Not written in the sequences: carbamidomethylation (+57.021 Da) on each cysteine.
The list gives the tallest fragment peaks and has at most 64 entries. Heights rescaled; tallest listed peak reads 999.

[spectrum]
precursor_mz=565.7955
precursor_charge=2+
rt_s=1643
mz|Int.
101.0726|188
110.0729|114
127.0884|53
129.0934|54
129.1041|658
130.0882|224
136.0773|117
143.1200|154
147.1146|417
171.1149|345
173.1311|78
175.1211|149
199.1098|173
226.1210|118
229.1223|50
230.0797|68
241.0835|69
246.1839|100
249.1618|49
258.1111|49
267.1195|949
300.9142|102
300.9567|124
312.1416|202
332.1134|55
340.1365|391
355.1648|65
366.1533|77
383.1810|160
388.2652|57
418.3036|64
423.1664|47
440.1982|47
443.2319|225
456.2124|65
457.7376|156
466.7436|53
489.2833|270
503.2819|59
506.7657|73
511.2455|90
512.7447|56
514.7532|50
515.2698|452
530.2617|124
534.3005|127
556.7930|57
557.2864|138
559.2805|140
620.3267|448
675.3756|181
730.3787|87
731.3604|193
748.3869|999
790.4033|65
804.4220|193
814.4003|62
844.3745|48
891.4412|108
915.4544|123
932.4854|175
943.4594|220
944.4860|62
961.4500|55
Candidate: TPQETADAAVK
ID confidence: 99%
Mods: none
Error: +13.2 ppm
Matched intensity: 36%
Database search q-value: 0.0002
Precursor neutral mass: 1129.576 Da
Order taken from the database: T5-A9
Labelled peaks:
- y1-H2O+, 129.1041
- y10++, 515.2698
- y1+, 147.1146
- a2+, 171.1149
- y1-NH3+, 130.0882
- y8+, 804.4220
- imm(Q), 101.0726
- y7+, 675.3756
- y9+, 932.4854
- b2+, 199.1098
- y9-H2O++, 457.7376
- p-NH3++, 557.2864
- y9-NH3+, 915.4544
- y2+, 246.1839
- b4+, 456.2124
- internal PQE, 355.1648
- p-H2O++, 556.7930
- y9++, 466.7436
- internal ADA, 258.1111

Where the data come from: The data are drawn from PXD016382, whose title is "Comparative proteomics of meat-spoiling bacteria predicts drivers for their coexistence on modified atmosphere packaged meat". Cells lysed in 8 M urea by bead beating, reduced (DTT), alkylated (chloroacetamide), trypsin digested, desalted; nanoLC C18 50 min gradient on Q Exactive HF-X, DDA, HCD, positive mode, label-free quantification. Sample details: material: bacterial cells; medium: meat simulation medium; time: exponential growth phase. The proteins were cleaved with trypsin. MS2 spectra: HCD, acquired on Q Exactive HF-X.